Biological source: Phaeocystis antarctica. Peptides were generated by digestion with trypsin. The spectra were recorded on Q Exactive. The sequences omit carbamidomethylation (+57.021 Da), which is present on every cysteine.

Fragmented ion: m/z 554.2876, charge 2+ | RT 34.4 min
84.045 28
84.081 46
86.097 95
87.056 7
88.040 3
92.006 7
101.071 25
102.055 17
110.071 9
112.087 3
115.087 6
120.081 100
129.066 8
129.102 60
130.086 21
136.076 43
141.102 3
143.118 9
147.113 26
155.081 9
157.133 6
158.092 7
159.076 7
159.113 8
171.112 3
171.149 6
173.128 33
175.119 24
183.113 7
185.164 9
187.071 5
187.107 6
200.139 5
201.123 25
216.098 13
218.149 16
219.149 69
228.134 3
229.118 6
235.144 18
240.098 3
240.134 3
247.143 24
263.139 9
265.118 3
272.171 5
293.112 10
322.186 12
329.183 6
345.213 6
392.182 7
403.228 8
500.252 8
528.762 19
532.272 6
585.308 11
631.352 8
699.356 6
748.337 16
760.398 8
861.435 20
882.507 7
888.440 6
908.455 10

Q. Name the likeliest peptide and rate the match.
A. FVLSEEGQAK - near certain

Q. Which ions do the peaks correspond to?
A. 120.08 (immonium F) | 86.10 (immonium L/I) | 219.15 (a2) | 129.10 (y1-H2O) | 84.08 (immonium K-NH3) | 84.05 (immonium E-H2O) | 147.11 (y1) | 101.07 (immonium Q) | 201.12 (y2-NH3) | 247.14 (b2) | 130.09 (y1-NH3) | 861.44 (y8) | 102.06 (immonium E) | 218.15 (y2) | 403.23 (y4) | 159.08 (int EG-CO) | 532.27 (y5) | 329.18 (y3-NH3) | 200.14 (y2-H2O) | 187.07 (int EG)

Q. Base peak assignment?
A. You are looking at immonium F at m/z 120.081, which corresponds to the immonium ion of phenylalanine.

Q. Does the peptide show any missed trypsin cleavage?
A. Count: 0.

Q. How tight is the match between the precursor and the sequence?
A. Calculation gives m/z 554.2877, hence an error of -0.1 ppm.